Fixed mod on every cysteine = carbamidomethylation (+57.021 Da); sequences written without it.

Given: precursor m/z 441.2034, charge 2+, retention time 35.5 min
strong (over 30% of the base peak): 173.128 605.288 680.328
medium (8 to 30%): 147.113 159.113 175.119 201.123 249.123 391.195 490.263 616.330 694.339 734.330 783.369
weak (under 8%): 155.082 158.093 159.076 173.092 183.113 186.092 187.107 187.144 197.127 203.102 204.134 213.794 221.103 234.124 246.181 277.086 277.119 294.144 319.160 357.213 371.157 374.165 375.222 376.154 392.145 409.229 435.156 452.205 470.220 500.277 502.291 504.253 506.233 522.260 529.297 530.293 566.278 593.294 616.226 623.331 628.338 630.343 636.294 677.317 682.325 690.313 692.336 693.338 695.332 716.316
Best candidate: FEDVSER, near certain
PTMs: none | Formula: C37H56N10O15 | Calculated monoisotopic mass: 880.3927 Da | Intensity explained: 25% | Bonds covered: 5 of 6 | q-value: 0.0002 | Protein match: Glutathione synthetase (Gss, P46413) | Organism: Rattus norvegicus | Measured neutral mass: 880.392 Da
Assignments:
175.119: y1
391.195: y3
490.263: y4
605.288: y5
734.330: y6
277.119: b2
392.145: b3
158.093: y1-NH3
374.165: y3-NH3
294.144: y5-H2O++
716.316: y6-H2O
249.123: a2

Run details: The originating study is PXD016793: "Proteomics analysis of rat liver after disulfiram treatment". Taxonomy: Rattus norvegicus. Sample details: strain: Sprague-Dawley; material: liver; treatment: none (standard diet alone); dose: 0 mg/kg body weight; medium: standard diet; time: 12 weeks. Cleavage enzyme: trypsin. Instrument = Q Exactive; fragmentation = HCD.